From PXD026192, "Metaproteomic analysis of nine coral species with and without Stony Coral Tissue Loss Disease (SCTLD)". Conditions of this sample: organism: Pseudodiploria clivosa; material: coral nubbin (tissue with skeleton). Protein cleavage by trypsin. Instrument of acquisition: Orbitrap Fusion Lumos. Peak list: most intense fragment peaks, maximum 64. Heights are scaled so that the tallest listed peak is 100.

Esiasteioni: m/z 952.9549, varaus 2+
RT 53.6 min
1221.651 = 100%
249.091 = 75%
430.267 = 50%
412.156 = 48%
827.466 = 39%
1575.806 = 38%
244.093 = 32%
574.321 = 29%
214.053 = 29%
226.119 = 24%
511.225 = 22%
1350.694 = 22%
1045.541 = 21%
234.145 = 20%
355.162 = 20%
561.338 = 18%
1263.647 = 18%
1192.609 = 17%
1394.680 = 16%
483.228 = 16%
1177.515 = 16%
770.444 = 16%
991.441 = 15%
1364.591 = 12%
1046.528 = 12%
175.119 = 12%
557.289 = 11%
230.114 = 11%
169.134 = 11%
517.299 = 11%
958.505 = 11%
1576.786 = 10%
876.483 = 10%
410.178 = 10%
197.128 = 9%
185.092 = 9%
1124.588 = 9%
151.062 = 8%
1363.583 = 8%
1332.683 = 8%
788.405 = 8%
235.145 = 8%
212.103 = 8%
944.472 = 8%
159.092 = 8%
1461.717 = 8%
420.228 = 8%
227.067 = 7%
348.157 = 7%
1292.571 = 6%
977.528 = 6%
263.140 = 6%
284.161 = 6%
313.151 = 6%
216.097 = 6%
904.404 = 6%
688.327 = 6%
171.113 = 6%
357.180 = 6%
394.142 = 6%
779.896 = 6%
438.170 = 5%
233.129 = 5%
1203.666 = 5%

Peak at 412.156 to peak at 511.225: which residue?
The spacing of 99.069 matches valine (V), whose residue mass is 99.068.

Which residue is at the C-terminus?
K, lysine.

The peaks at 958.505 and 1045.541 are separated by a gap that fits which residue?
The difference is 87.036, which corresponds to serine (S), residue mass 87.032.

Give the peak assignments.
234.145 [y2 +SK]; 430.267 [y4 +PV]; 517.299 [y5 +S]; 574.321 [y6 +G]; 770.444 [y8 +PV]; 827.466 [y9 +G]; 958.505 [y10 +M]; 1045.541 [y11 +S]; 1192.609 [y12 +F]; 1263.647 [y13 +A]; 1394.680 [y14 +M]; 249.091 [b2 +TM[Oxidation]]; 412.156 [b3 +Y]; 511.225 [b4 +V]; 557.289 [y6-NH3]; 185.092 [b2-CH4SO]; 348.157 [b3-CH4SO]; 394.142 [b3-H2O]; 483.228 [a4]; 284.161 [internal SPV]; 410.178 [internal M[Oxidation]YV]

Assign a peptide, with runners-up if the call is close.
TM[Oxidation]YVMAFSMGPVGSPVSK 0.99

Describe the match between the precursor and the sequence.
Theoretical m/z 952.9514; mass error +3.7 ppm.

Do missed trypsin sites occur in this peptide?
No.